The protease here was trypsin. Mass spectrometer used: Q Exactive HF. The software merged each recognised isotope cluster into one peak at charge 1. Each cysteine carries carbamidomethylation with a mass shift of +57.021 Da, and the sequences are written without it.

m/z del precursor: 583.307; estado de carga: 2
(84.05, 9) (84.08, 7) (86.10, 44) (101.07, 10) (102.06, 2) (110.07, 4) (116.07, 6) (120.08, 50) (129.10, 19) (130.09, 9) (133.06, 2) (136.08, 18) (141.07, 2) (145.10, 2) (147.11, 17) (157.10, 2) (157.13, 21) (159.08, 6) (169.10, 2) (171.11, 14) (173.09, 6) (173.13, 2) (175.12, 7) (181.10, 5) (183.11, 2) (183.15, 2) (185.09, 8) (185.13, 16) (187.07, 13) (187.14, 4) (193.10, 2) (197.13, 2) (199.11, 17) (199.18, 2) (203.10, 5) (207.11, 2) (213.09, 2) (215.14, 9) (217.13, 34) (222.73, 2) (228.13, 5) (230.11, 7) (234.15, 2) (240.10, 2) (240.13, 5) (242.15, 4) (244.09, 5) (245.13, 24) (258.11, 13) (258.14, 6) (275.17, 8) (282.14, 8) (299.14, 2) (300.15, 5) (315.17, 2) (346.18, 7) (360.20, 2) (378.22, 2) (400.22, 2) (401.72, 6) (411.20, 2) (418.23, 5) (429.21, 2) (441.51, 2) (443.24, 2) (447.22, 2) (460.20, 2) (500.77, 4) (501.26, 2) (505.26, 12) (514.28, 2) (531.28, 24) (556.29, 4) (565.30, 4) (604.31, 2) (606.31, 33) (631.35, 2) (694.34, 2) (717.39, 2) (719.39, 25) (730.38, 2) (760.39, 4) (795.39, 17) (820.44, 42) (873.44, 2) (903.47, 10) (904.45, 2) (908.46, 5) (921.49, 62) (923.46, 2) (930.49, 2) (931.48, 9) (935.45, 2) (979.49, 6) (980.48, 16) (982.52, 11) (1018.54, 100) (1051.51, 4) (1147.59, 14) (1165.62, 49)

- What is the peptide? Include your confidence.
  1) FPTTLTSE[+14.0157]QK (90%)

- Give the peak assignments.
  147.11 = y1, 275.17 = y2, 418.23 = y3, 505.26 = y4, 606.31 = y5, 719.39 = y6, 360.20 = y6++, 820.44 = y7, 921.49 = y8, 1018.54 = y9, 245.13 = b2, 346.18 = b3, 447.22 = b4, 129.10 = y1-H2O, 130.09 = y1-NH3, 258.14 = y2-NH3, 400.22 = y3-H2O, 401.72 = y7-H2O++, 903.47 = y8-H2O, 500.77 = y9-H2O++, 501.26 = y9-NH3++, 429.21 = b4-H2O, 730.38 = b7-H2O, 873.44 = b8-H2O, 217.13 = a2, 171.11 = int. PT-CO, 181.10 = int. PT-H2O, 185.09 = int. TT-H2O, 187.14 = int. TL-CO, 197.13 = int. TL-H2O, 199.11 = int. PT, 203.10 = int. TT, 215.14 = int. TL, 282.14 = int. PTT-H2O, 300.15 = int. PTT, 460.20 = int. TSE[+14.0157]Q, 84.05 = Q-NH3 immonium, 84.08 = K-NH3 immonium, 86.10 = L/I immonium, 101.07 = Q immonium, 120.08 = F immonium

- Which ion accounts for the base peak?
  That peak, m/z 1018.54, is y9: the last 9 residues (PTTLTSEQK), charge 1+.

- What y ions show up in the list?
  y1, y2, y3, y4, y5, y6, y7, y8 and y9.

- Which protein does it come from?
  At2g20550 (At2g20550, Q9SIL4), residues 267 to 276 (shared; other genes: 3).